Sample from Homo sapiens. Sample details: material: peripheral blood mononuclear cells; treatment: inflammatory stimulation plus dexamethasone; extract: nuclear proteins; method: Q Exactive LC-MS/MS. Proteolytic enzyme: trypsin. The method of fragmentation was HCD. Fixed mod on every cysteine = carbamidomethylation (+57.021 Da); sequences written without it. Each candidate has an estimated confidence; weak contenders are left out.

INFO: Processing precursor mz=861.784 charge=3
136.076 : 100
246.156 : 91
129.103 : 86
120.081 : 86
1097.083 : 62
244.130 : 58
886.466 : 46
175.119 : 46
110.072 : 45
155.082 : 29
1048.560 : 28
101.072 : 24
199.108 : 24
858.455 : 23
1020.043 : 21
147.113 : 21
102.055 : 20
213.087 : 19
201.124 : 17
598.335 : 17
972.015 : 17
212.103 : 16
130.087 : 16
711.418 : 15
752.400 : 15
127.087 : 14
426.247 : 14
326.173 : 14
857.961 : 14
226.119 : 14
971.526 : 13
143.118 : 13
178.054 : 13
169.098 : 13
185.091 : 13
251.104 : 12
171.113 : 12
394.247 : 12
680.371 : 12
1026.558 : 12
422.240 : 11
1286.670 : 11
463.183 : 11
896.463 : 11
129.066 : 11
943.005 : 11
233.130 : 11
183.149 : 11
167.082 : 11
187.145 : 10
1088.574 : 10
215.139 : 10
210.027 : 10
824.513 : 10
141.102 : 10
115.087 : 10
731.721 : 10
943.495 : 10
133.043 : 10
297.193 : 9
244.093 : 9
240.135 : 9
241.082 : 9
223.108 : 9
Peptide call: SGVFPGPGLGPNPRPSGLGPGPNLDAR
Estimated confidence: 0.90
PTMs: none; Monoisotopic mass: 2582.3354 Da; Share of listed intensity explained: 42%; Taxon: Homo sapiens; Residues the ladder does not order: S1-V3, P11-N12, P13-L18, G19-D25
Annotation:
120.08 → immonium F
175.12 → y1+
212.10 → internal-GPG
226.12 → b3-H2O+
244.13 → b3+
246.16 → y2+
422.24 → internal-PGPGL
752.40 → y15++
857.96 → y17++
858.46 → y17++ 13C
886.47 → y18++
896.46 → y9+
943.01 → y19++
971.53 → y20++
1020.04 → y21++
1048.56 → y22++
1088.57 → y23-NH3++
1097.08 → y23++